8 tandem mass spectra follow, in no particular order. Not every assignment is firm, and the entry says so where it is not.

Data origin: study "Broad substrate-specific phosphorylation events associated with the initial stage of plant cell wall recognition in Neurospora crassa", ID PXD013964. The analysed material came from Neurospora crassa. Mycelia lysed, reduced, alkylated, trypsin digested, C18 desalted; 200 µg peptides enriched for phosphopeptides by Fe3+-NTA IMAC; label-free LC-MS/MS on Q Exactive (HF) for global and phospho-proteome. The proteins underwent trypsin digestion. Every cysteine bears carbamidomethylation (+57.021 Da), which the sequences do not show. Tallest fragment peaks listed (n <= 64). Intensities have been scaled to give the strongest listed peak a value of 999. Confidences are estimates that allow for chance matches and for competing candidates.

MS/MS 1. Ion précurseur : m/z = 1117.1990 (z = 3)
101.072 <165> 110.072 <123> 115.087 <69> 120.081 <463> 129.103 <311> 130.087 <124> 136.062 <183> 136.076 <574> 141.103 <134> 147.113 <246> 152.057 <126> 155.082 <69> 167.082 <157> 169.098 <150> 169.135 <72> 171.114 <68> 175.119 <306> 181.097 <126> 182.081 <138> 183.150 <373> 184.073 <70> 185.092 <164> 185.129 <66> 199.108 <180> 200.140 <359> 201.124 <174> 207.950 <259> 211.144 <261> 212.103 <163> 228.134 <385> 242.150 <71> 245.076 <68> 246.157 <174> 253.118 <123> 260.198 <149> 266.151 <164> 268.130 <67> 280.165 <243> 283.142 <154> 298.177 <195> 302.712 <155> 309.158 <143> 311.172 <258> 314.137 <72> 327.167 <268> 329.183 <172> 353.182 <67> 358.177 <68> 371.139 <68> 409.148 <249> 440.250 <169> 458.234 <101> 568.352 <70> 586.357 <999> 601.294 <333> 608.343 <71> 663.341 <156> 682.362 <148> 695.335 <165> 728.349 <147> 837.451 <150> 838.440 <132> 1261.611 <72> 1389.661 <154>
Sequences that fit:
  NITPSLGTAPIMSGQNPLS[Phospho]PTDDDM[Oxidation]LPTQLK picked at isotope +1 (0.35)
  NIT[Phospho]PSLGTAPIMSGQNPLSPTDDDM[Oxidation]LPTQLK picked at isotope +1 (0.05)
  NITPSLGTAPIMS[Phospho]GQNPLSPTDDDM[Oxidation]LPTQLK picked at isotope +1 (0.05)
  NITPS[Phospho]LGTAPIMSGQNPLSPTDDDM[Oxidation]LPTQLK picked at isotope +1 (0.05)
The site of the modification is ambiguous.
Fragment matches (first sequence): y5 at 586.357; b2 at 228.134; a2 at 200.140; y1-H2O at 129.103; PTQ internal at 327.167; b3-H2O at 311.172; y1 at 147.113; PSL-H2O internal at 280.165; PSL internal at 298.177; b3 at 329.183; LPTQ internal at 440.250; y12(2+) at 695.335; Q immonium at 101.072; y12 at 1389.661; b9-H2O at 837.451; y2 at 260.198; PTQ-H2O internal at 309.158; b9-NH3 at 838.440; y1-NH3 at 130.087; PTD internal at 314.137; b6-H2O at 608.343; y5-H2O at 568.352

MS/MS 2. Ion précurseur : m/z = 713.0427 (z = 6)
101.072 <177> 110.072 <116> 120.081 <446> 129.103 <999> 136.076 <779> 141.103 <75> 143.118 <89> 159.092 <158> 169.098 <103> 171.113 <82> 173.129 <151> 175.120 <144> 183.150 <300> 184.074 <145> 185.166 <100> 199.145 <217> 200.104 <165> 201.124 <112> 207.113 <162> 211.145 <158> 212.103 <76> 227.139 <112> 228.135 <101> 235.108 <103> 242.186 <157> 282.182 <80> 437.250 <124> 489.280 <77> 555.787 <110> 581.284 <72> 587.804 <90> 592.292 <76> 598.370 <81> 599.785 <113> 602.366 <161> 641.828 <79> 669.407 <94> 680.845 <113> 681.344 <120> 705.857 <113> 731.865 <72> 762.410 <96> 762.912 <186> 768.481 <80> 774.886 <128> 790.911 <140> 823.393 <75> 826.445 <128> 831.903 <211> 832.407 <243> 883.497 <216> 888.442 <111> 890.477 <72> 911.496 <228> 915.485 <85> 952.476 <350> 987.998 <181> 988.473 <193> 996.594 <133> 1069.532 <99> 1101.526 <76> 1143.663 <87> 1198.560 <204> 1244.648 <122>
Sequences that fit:
  LKPISTKPSHDGYVQLGIAQYAGALNSTWWDRDLSIGGR picked at isotope +2 (0.85)
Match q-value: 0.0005
Fragment matches: Y immonium at 136.076; y17(2+) at 952.476; y14(2+) isotope at 832.407; b17(2+) at 911.496; y14(2+) at 831.903; b14(2+) isotope at 762.912; y18(2+) at 987.998; Q immonium at 101.072; AGA internal at 200.104; y6 at 602.366; W immonium at 159.092; b2 at 242.186; y1 at 175.120; y13(2+) at 774.886; b15(2+) at 826.445; y8(2+) at 437.250; b12-NH3 at 1244.648; y11(2+) isotope at 681.344; H immonium at 110.072; y11(2+) at 680.845; y15(2+) at 888.442; IGG internal at 228.135; y19(2+) at 1069.532; b14(2+) at 762.410; y10(2+) at 587.804; y5 at 489.280; y14-NH3(2+) at 823.393

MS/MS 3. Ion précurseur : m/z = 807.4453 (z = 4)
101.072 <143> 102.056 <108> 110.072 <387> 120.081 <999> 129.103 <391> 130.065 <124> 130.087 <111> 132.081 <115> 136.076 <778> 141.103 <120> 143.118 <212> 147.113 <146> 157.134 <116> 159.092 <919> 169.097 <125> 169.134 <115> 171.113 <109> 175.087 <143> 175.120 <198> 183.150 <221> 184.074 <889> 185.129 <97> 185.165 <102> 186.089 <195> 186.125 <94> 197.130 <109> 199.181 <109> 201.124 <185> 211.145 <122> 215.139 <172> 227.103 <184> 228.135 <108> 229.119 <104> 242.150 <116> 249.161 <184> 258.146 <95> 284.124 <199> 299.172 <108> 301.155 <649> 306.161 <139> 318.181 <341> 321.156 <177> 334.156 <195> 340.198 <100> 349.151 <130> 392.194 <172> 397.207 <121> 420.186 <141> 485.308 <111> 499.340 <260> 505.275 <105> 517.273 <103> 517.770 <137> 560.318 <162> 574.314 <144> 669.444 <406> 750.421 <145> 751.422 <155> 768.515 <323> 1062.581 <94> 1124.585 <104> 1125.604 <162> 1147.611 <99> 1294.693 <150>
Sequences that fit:
  AGGYAIQGIGGMVLIDKIEGSVDNVVGLPVRK picked at isotope +1 (0.40)
  AGGYAIQGIGGMVLIDKIEGSVDN[Deamidated]VVGLPVRK (0.10)
The 1 Da shift has two readings: isotope or deamidation.
Fragment matches (first sequence): Y immonium at 136.076; y6 at 669.444; y1-H2O at 129.103; y7 at 768.515; y4 at 499.340; b3 at 186.089; a4 at 321.156; a5 at 392.194; y1 at 147.113; a2 at 101.072; b5 at 420.186; b4 at 349.151; y1-NH3 at 130.087; E immonium at 102.056

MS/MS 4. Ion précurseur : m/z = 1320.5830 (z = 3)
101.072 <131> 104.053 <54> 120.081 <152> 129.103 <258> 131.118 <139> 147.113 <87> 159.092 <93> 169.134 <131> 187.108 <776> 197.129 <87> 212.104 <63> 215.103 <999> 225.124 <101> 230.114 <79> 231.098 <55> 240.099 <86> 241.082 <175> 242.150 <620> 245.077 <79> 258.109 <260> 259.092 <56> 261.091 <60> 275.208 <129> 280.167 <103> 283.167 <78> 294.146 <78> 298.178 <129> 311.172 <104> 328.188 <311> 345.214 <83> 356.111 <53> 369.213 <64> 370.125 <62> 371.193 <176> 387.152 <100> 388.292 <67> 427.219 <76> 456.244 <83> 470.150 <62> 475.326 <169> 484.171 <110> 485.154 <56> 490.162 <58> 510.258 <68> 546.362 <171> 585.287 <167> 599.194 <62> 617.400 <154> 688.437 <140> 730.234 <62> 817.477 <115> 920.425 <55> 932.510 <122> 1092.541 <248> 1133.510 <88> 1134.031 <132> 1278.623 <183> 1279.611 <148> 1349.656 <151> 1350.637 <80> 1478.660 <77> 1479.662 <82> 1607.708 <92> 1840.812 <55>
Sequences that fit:
  DVLQEEDNMEDFLNPVTETMEEAWCDEAAASLKK picked at isotope +2 (0.70)
  DVLQEEDN[Deamidated]MEDFLNPVTETMEEAWCDEAAASLKK picked at isotope +1 (0.15)
  DVLQEEDNMEDFLN[Deamidated]PVTETMEEAWCDEAAASLKK picked at isotope +1 (0.15)
The 1 Da shift has two readings: isotope or deamidation.
Fragment matches (first sequence): b2 at 215.103; a2 at 187.108; LQ internal at 242.150; b3 at 328.188; QE internal at 258.109; y1-H2O at 129.103; y10 at 1092.541; y11 at 1278.623; LQE internal at 371.193; EE-H2O internal at 241.082; y5 at 546.362; y4 at 475.326; b5 at 585.287; y6 at 617.400; F immonium at 120.081; y12 at 1349.656; y7 at 688.437; Q immonium at 101.072; PV-CO internal at 169.134; y2 at 275.208; PVT internal at 298.178; y9 at 932.510; y8 at 817.477; NPV internal at 311.172; PVT-H2O internal at 280.167; QEE internal at 387.152; W immonium at 159.092; y20(2+) at 1133.510; y1 at 147.113; PV internal at 197.129; QE-H2O internal at 240.099; b4 at 456.244; ED internal at 245.077; AAS internal at 230.114; PVTE internal at 427.219; y3 at 388.292; NP internal at 212.104; ME internal at 261.091; EDNM internal at 490.162; EE internal at 259.092; y16(2+) at 920.425; TE internal at 231.098; M immonium at 104.053

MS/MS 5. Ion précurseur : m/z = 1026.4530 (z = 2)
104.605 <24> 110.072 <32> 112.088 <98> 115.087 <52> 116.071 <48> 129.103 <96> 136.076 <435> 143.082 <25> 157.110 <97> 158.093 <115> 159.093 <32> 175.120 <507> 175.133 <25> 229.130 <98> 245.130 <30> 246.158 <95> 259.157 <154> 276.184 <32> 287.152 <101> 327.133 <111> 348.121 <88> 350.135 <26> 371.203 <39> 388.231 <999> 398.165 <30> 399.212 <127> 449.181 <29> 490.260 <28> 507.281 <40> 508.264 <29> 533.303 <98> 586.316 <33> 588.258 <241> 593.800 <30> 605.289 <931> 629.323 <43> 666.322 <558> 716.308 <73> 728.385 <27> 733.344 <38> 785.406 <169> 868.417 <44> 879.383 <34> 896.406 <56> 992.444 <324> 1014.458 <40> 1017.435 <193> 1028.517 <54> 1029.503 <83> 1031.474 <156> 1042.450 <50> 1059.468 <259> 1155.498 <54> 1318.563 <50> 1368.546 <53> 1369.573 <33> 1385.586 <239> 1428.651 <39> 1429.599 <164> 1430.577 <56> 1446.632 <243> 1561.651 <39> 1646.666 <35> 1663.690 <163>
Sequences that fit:
  RFWDQYYPGGDYDAAAR picked at isotope +1 (0.99)
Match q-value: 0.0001
Fragment matches: y4 at 388.231; b4 at 605.289; y6 at 666.322; y1 at 175.120; Y immonium at 136.076; y10 at 992.444; b7 at 1059.468; y13 at 1446.632; b4-NH3 at 588.258; b11 at 1385.586; p-NH3(2+) at 1017.435; y13-NH3 at 1429.599; b13 at 1663.690; a7 at 1031.474; y1-NH3 at 158.093; YY internal at 327.133; b2-NH3 at 287.152; R-NH3 immonium at 112.088; y2-NH3 at 229.130; y1-H2O at 157.110; y2 at 246.158; b5-NH3 at 716.308; b6 at 896.406; y11 at 1155.498; b11-NH3 at 1368.546; AA-CO internal at 115.087; b7-NH3 at 1042.450; y12 at 1318.563; a6 at 868.417; y14 at 1561.651; y4-NH3 at 371.203; b5 at 733.344; b13-NH3 at 1646.666; b6-NH3 at 879.383; a2 at 276.184; W immonium at 159.093; FWD internal at 449.181; b3 at 490.260; YDA internal at 350.135; AA internal at 143.082

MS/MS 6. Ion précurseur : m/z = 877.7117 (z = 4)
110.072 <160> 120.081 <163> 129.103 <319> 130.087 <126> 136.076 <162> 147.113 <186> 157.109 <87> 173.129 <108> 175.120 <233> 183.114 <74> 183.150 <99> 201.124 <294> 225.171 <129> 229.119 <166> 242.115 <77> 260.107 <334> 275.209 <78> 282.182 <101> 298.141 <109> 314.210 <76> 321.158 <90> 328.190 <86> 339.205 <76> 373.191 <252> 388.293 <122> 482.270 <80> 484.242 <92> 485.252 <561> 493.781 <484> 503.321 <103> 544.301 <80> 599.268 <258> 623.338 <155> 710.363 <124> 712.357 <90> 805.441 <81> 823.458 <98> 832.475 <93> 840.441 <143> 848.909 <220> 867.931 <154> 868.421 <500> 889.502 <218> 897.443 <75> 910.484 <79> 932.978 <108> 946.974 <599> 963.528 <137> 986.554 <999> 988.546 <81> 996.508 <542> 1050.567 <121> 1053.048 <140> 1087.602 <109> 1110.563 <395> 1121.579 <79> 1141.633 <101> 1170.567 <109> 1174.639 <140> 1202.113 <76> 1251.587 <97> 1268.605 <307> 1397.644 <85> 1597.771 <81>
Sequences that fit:
  VCIIHSLSMESPGREPVVIDLSTPGSLEDLKK picked at isotope +1 (0.99)
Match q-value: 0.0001
Fragment matches: y9 at 986.554; b17(2+) at 946.974; b18(2+) at 996.508; y9(2+) at 493.781; b20(2+) at 1110.563; b2 at 260.107; y1-H2O at 129.103; SL internal at 201.124; PGSLED internal at 599.268; b3 at 373.191; b15(2+) at 848.909; y8 at 889.502; y1 at 147.113; ID internal at 229.119; H immonium at 110.072; b5 at 623.338; b19(2+) at 1053.048; y11 at 1174.639; y1-NH3 at 130.087; b6 at 710.363; y3 at 388.293; y10 at 1087.602; b10 at 1170.567; SL-CO internal at 173.129; y4 at 503.321; b7 at 823.458; y7 at 832.475; PGSLE internal at 484.242; VID internal at 328.190; b7-H2O at 805.441; REPV internal at 482.270; y10(2+) at 544.301; b8 at 910.484; y2 at 275.209; SPG internal at 242.115; b22-NH3(2+) at 1202.113; b16(2+) at 897.443; SL-H2O internal at 183.114

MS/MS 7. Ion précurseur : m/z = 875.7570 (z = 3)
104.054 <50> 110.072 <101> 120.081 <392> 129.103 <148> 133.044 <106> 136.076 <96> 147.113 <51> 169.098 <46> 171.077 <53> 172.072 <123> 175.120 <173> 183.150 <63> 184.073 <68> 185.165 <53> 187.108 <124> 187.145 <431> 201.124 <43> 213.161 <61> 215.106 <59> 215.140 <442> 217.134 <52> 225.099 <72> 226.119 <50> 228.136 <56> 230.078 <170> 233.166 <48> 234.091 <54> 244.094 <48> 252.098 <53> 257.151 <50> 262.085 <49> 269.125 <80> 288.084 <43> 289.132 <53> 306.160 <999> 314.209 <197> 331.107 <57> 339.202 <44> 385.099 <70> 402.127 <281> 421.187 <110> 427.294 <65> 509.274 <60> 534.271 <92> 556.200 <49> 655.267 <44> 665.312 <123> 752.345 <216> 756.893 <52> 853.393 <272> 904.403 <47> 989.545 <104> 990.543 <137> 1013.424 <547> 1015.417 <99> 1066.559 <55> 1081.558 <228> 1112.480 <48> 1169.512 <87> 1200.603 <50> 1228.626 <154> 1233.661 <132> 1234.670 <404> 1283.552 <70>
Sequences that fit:
  TLVLVSHSEDFLNGVCTSMIDMR picked at isotope +1 (0.99)
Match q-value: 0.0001
Fragment matches: y2 at 306.160; y8 at 1013.424; b2 at 215.140; a2 at 187.145; F immonium at 120.081; y7 at 853.393; b10 at 1081.558; y6 at 752.345; b3 at 314.209; y1 at 175.120; b11 at 1228.626; VS internal at 187.108; NG internal at 172.072; y5 at 665.312; y3 at 421.187; C(cam) immonium at 133.044; H immonium at 110.072; y4 at 534.271; y10 at 1169.512; SH internal at 225.099; y11 at 1283.552; b4 at 427.294; LV internal at 213.161; LN internal at 228.136; CT-CO internal at 234.091; LV-CO internal at 185.165; y2-NH3 at 289.132; b14(2+) at 756.893; M immonium at 104.054; CT internal at 262.085; y9 at 1112.480; VS-H2O internal at 169.098

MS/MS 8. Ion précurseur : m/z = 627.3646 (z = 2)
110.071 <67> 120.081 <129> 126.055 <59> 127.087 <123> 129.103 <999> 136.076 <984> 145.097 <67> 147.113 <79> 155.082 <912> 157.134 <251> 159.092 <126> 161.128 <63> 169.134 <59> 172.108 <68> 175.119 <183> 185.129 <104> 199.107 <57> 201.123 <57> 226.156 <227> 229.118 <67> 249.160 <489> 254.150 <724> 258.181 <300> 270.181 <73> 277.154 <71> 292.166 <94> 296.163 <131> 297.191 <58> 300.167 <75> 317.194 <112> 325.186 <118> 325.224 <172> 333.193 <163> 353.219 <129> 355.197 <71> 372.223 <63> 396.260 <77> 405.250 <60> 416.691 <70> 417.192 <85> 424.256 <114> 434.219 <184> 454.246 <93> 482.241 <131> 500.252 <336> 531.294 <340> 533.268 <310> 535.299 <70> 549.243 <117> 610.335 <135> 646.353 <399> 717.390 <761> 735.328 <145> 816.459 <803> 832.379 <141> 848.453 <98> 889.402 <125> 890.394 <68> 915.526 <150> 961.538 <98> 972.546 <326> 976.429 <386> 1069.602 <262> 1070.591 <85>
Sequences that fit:
  ALPGVVALSER[Methyl]Q (0.85)
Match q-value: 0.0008
Fragment matches: y7 at 816.459; y6 at 717.390; PGV internal at 254.150; y5 at 646.353; y9 at 972.546; y4 at 533.268; y10 at 1069.602; a2 at 157.134; y8 at 915.526; PGVV internal at 353.219; PGVVA internal at 424.256; y2 at 317.194; b2 at 185.129; y2-NH3 at 300.167; VVA internal at 270.181; y10(2+) at 535.299